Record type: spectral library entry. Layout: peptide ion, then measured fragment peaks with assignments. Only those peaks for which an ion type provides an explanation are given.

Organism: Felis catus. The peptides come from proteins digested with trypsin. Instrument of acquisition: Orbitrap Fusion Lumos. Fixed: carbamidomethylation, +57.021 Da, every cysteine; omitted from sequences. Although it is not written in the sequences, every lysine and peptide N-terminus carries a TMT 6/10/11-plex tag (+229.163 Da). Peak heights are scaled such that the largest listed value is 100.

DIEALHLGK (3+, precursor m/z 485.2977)
- (110.071,80) immonium H
- (230.169,59) cleaved tag
- (342.221,8) y4(2+)
- (345.196,8) b1
- (358.264,6) y1-H2O
- (376.275,50) y1
- (433.296,100) y2
- (454.755,8) b6(2+)
- (458.280,6) b2
- (546.380,50) y3
- (559.332,5) a3
- (587.323,30) b3
- (630.364,6) a4
- (658.359,60) b4
- (743.448,9) a5
- (771.443,54) b5
Assignment confidence: high

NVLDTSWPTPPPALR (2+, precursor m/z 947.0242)
- (175.118,48) y1
- (199.105,10) internal-PT
- (230.169,94) cleaved tag
- (316.218,15) a1
- (344.212,77) b1
- (363.204,15) internal-PPPA
- (415.287,33) a2
- (439.265,14) y4-NH3
- (443.280,47) b2
- (553.344,100) y5
- (556.364,35) b3
- (633.371,47) y6-NH3
- (650.396,58) y6
- (671.391,83) b4
- (772.438,25) b5
- (831.470,17) y8-NH3
- (841.460,34) b6-H2O
- (848.495,78) y8
- (859.470,51) b6
- (938.020,20) precursor-H2O(2+)
- (1017.546,23) y9-NH3
- (1027.533,27) b7-H2O
- (1034.571,38) y9
- (1045.553,22) b7
- (1121.607,27) y10
- (1222.651,68) y11
- (1243.644,27) b9
- (1337.683,35) y12
- (1450.760,39) y13
Assignment confidence: high

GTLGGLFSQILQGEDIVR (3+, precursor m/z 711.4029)
- (101.070,10) immonium Q
- (102.054,11) immonium E
- (120.080,62) immonium F
- (175.118,25) y1
- (216.097,11) internal-SQ
- (230.169,14) cleaved tag
- (235.106,6) internal-FS
- (245.076,14) internal-ED
- (274.187,6) y2
- (387.270,18) y3
- (388.238,6) b2
- (502.298,6) y4
- (577.316,19) y10-NH3(2+)
- (615.364,54) b5
- (631.340,14) y5
- (688.359,47) y6
- (700.454,19) a6
- (728.448,100) b6
- (779.412,14) y14-NH3(2+)
- (798.406,6) y7-H2O
- (799.393,18) y7-NH3
- (816.417,38) y7
- (875.516,20) b7
- (929.502,70) y8
- (944.535,10) b8-H2O
- (962.548,15) b8
- (1042.586,24) y9
- (1072.590,6) b9-H2O
- (1090.605,30) b9
- (1203.689,7) b10
- (1257.682,7) y11
Assignment confidence: high